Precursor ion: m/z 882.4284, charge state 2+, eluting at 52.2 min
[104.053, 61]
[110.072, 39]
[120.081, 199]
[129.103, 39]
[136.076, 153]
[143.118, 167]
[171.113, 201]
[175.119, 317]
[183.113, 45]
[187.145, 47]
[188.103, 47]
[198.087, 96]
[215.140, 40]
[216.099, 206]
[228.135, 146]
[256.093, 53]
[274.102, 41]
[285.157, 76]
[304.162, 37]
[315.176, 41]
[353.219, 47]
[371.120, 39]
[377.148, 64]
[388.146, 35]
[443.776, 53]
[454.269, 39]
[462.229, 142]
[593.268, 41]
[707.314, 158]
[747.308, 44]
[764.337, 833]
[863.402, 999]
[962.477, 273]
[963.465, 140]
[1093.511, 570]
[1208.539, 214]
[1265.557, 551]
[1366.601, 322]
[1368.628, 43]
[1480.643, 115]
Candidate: IGINTGDMVVGNMGTER
Estimated confidence: 99%
Precursor mass error: +4.6 ppm
Backbone bonds with an ion: 14 of 16
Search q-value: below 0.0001
Protein: Guanylate cyclase domain-containing protein (HMPREF9195_02277, A0AA87NST4)
Protein positions: 744-760
Observed mass: 1762.842 Da
Stretches of unproven order: I1-G2, G14-T15
Fragment annotation: 175.119 -> y1 | 304.162 -> y2 | 462.229 -> y4 | 593.268 -> y5 | 707.314 -> y6 | 764.337 -> y7 | 863.402 -> y8 | 962.477 -> y9 | 1093.511 -> y10 | 1208.539 -> y11 | 1265.557 -> y12 | 1366.601 -> y13 | 1480.643 -> y14 | 171.113 -> b2 | 747.308 -> y7-NH3 | 143.118 -> a2 | 188.103 -> internal NT-CO | 198.087 -> internal NT-H2O | 216.099 -> internal NT | 228.135 -> internal IN | 256.093 -> internal TGD-H2O | 274.102 -> internal TGD | 285.157 -> internal GIN | 388.146 -> internal NTGD | 104.053 -> imm(M)

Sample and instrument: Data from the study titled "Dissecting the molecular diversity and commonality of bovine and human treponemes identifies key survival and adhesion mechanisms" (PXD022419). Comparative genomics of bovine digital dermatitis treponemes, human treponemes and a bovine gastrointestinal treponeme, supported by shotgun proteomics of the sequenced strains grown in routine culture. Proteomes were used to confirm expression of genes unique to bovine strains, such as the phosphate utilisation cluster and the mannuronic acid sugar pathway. Sample details: material: cell pellet. The digest was prepared with trypsin. Mass spectrometer: Q Exactive.